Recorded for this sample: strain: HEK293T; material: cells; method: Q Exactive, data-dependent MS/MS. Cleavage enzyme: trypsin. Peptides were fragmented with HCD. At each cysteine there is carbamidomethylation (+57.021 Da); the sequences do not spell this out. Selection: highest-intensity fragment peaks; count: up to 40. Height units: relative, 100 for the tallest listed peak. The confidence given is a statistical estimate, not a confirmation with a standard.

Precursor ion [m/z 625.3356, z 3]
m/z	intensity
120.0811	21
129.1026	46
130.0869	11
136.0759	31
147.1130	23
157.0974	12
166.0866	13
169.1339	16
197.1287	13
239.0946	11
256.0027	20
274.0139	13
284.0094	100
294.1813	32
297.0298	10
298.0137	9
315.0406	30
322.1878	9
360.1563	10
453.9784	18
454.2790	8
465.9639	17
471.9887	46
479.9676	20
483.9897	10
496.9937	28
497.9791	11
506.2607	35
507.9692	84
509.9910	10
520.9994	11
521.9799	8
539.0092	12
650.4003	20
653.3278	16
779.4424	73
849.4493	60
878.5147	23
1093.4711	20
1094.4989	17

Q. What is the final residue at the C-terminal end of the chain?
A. It is lysine (K).

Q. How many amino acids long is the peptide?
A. Number of residues: 16.

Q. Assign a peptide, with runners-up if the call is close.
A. PRVTPVEVM(+15.99)PVFPDFK, 99%

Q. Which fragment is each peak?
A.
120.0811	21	immonium F
129.1026	46	y1-H2O
130.0869	11	y1-NH3
136.0759	31	unknown
147.1130	23	y1
157.0974	12	unknown
166.0866	13	unknown
169.1339	16	unknown
197.1287	13	unknown
239.0946	11	unknown
256.0027	20	unknown
274.0139	13	unknown
284.0094	100	unknown
294.1813	32	y2
297.0298	10	unknown
298.0137	9	unknown
315.0406	30	unknown
322.1878	9	unknown
360.1563	10	internal FPD
453.9784	18	unknown
454.2790	8	b4
465.9639	17	unknown
471.9887	46	unknown
479.9676	20	unknown
483.9897	10	unknown
496.9937	28	unknown
497.9791	11	unknown
506.2607	35	y4
507.9692	84	unknown
509.9910	10	unknown
520.9994	11	unknown
521.9799	8	unknown
539.0092	12	unknown
650.4003	20	b6
653.3278	16	y5
779.4424	73	b7
849.4493	60	y7
878.5147	23	b8
1093.4711	20	unknown
1094.4989	17	unknown